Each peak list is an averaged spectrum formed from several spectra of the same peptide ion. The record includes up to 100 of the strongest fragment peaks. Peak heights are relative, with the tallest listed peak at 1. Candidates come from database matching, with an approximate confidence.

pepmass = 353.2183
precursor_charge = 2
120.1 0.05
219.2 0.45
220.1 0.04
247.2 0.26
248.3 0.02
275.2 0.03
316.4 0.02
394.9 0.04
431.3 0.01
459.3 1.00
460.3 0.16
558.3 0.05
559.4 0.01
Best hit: FVALGAK (toss-up) or FVLAGAK (long shot)
Labelled peaks (first sequence):
275.2 y(3)
459.3 y(5)
558.3 y(6)
247.2 b(2)
431.3 b(4)
559.4 b(6)
219.2 a(2)
460.3 y(5) 13C

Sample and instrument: The specimen is from Escherichia coli. Ion dissociation was performed by CID. Fragment tolerance: 0.5 m/z.